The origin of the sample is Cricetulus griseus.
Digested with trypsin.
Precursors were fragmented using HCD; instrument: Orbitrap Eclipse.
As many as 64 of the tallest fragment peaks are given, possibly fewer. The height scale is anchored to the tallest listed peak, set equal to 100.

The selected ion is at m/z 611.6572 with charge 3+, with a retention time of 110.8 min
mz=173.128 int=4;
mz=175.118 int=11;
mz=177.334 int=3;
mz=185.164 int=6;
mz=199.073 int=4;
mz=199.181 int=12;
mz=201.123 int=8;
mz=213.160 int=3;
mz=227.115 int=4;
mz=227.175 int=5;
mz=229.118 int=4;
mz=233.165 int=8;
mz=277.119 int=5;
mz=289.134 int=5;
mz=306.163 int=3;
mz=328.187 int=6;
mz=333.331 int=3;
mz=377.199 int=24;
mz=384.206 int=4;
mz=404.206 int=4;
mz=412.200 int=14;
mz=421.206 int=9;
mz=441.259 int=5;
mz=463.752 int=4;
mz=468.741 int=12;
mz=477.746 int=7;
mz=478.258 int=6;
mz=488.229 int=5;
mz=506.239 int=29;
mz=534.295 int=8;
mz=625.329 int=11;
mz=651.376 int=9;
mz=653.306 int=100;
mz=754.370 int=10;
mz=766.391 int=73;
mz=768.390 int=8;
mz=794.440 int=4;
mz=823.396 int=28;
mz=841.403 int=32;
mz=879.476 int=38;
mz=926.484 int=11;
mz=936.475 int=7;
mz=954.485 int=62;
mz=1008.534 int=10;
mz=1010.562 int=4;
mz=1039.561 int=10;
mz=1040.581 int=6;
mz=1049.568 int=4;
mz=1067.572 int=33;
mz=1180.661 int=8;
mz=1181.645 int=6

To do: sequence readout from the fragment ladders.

The precursor has m/z 611.6572 and charge 3+, which gives a neutral mass of 1831.950 Da.

y ladder from the C-terminus, baseline water + proton = 19.018:
y1 175.118: +156.100 = R
y2 306.163: +131.045 = M
y3 377.199: +71.036 = A
y4 506.239: +129.040 = E
y5 653.306: +147.067 = F
y6 766.391: +113.085 = L/I
y7 879.476: +113.085 = L/I
MH+ minus the last y ion: 953.48 = a gap, left open

From a start of one proton (1.007), the b ions read from the N-terminal end:
b 625.329: +624.322 = a gap, left open
b 754.370: +129.041 = E
b 841.403: +87.033 = S
b 954.485: +113.082 = L/I
b 1067.572: +113.087 = L/I
b 1180.661: +113.089 = L/I

The steps fix <624.322>ESLLLFEAMR, where a mass stands for residues that they leave open. Mass does not tell L from I, so L stands for either.

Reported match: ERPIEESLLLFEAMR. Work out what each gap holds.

624.322 = ERPIE (calculated 624.323)
Peptide mass: 1831.950 Da (calculated).

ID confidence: firm
Marked peaks: 173.128 int(SL-CO) | 175.118 y1 | 199.181 int(LL-CO) | 201.123 int(SL) | 227.175 int(LL) | 277.119 int(FE) | 289.134 y2-NH3 | 306.163 y2 | 377.199 y3 | 412.200 b7-H2O++ | 421.206 b7++ | 468.741 b8-H2O++ | 477.746 b8++ | 488.229 y4-H2O | 506.239 y4 | 534.295 b9++ | 625.329 b5 | 653.306 y5 | 754.370 b6 | 766.391 y6 | 823.396 b7-H2O | 841.403 b7 | 879.476 y7 | 936.475 b8-H2O | 954.485 b8 | 1049.568 b9-H2O | 1067.572 b9 | 1180.661 b10